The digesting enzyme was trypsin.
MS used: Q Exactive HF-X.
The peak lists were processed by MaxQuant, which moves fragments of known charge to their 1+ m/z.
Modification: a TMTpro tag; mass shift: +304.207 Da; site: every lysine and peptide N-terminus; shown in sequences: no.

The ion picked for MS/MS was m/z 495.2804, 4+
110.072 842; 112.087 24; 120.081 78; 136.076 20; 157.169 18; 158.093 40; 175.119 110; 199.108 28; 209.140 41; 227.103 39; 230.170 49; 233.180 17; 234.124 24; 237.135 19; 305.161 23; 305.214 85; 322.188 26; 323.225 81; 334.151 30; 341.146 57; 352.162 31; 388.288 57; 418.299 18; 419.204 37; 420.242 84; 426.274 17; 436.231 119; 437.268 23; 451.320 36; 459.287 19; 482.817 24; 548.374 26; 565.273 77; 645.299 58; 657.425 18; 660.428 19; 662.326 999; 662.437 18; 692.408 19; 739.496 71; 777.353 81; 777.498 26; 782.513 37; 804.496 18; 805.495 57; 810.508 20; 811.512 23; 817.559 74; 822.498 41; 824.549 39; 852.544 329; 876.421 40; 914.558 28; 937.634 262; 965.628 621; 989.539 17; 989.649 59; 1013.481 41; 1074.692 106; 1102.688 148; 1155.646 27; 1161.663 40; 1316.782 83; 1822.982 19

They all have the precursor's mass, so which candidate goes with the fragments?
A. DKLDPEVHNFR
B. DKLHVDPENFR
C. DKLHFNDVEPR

DKLHVDPENFR, listed as B. Count of matched b and y ions: 7 for A, 13 for B and 7 for C.

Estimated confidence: 0.99
Marked peaks: immonium H at 110.072; immonium R-17 at 112.087; immonium F at 120.081; y1-17 at 158.093; y1 at 175.119; internal PE-28 at 199.108; internal HV-28 at 209.140; internal PE at 227.103; internal HV at 237.135; y2-17 at 305.161; tag ion at 305.214; y2 at 322.188; internal PEN at 341.146; internal HVD at 352.162; y3-17 at 419.204; b1 at 420.242; y3 at 436.231; y4 at 565.273; y5-17 at 645.299; y5 at 662.326; y6 at 777.353; a2 at 824.549; b2 at 852.544; y7 at 876.421; a3 at 937.634; b3 at 965.628; y8 at 1013.481; a4 at 1074.692; b4 at 1102.688; b6 at 1316.782